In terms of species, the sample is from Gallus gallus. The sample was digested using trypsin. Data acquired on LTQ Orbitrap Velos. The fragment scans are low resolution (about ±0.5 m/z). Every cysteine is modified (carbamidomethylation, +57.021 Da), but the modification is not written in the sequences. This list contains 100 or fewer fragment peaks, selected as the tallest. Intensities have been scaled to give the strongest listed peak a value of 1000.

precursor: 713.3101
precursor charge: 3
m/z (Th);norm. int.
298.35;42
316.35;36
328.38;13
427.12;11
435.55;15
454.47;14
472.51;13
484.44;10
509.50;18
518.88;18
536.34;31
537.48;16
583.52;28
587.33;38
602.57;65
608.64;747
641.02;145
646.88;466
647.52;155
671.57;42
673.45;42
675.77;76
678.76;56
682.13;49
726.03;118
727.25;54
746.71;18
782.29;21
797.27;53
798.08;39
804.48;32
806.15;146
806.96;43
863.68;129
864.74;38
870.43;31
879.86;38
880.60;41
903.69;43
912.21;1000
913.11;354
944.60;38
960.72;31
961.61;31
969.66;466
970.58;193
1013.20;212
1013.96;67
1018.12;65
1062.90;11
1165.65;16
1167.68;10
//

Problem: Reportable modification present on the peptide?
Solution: Yes, modified as follows: oxidation on M17.

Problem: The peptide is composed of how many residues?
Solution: Its length is 18 residues.

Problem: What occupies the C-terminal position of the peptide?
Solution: Residue: arginine (R).

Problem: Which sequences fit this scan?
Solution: LSDPDCGIDEESFHTIM[Oxidation]R
Conf.: high

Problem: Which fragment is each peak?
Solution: b3 at 316.35 | y4 at 536.34 | y9^2 at 583.52 | y15^3 at 608.64 | y10^2 at 641.02 | y16^3 at 646.88 | y5 at 673.45 | y17^3 at 675.77 | y12^2 at 726.03 | y13^2 at 806.15 | y14^2 at 863.68 | y15^2 at 912.21 | y16^2 at 969.66 | y17^2 at 1013.20

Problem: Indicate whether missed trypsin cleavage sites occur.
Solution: Zero missed sites.

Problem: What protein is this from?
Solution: Condensin complex subunit 1 (NCAPD2, A0A8V0ZNH5), residues 1179 to 1196.

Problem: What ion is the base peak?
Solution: Assignment for m/z 912.21: y15^2, i.e. the last 15 residues (PDCGIDEESFHTIMR), charge 2+.